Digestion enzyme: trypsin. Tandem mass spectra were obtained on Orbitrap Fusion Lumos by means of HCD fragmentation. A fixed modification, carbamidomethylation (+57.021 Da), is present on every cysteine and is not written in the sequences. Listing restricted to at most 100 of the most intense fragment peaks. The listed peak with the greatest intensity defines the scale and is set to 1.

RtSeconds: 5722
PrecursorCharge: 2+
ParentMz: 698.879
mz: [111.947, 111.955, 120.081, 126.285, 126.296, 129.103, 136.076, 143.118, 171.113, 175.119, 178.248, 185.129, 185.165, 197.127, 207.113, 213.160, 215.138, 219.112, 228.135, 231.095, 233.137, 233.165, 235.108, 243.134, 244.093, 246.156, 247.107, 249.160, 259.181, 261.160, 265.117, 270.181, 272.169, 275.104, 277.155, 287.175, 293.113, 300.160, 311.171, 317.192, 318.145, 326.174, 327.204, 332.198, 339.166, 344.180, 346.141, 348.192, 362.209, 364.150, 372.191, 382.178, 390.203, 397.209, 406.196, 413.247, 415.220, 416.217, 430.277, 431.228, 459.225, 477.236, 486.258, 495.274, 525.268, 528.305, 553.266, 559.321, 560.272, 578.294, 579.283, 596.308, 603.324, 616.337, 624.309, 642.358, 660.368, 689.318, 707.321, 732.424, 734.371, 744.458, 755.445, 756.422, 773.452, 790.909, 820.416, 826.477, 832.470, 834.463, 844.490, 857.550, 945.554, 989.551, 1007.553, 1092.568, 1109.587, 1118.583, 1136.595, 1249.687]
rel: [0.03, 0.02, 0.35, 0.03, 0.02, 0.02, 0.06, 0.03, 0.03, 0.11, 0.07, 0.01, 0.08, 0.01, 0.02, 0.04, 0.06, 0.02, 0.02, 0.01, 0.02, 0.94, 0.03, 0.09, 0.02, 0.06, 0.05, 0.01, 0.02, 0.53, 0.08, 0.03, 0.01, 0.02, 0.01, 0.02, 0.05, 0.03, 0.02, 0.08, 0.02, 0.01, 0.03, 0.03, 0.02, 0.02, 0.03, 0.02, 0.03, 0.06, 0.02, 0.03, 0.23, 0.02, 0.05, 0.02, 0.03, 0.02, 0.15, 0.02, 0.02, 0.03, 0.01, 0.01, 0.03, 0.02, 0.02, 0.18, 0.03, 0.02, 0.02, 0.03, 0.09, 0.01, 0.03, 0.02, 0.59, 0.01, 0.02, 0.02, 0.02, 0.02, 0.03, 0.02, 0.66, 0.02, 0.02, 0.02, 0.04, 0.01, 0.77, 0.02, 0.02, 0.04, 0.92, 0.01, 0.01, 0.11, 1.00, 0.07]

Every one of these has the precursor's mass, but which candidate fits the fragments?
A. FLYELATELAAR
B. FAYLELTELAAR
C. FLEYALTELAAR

Which one? C, FLEYALTELAAR. Series b and y, matched ions: 11 for A, 11 for B and 15 for C.

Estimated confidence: confident
Matched peaks: 120.081: Imm-F, 136.076: Imm-Y, 175.119: y1, 185.129: int(AL), 197.127: int(LT-H2O), 207.113: int(YA-CO), 215.138: int(LT), 233.165: a2, 235.108: int(YA), 243.134: int(LE), 246.156: y2, 261.160: b2, 265.117: int(EY-CO), 275.104: int(EY-H2O), 293.113: int(EY), 317.192: y3, 326.174: int(LTE-H2O), 344.180: int(LTE), 346.141: int(EYA-H2O), 348.192: int(YAL), 362.209: a3, 364.150: int(EYA), 372.191: b3-H2O, 390.203: b3, 406.196: int(LEY), 413.247: y4-NH3, 415.220: int(ALTE), 430.277: y4, 477.236: int(LEYA), 495.274: y9-H2O²⁺, 525.268: a4, 553.266: b4, 559.321: y5, 596.308: a5, 616.337: y11-H2O²⁺, 624.309: b5, 642.358: y6-H2O, 660.368: y6, 755.445: y7-H2O, 756.422: y7-NH3, 773.452: y7, 826.477: y8-H2O, 844.490: y8, 989.551: y9-H2O, 1007.553: y9, 1118.583: y10-H2O, 1136.595: y10, 1249.687: y11
Further peaks fit a co-eluting peptide: VLGLELGADDYLTKPFSPR (3+), giving 213.160: b2, 270.181: b3, 603.324: y5, 832.470: y7, 945.554: y8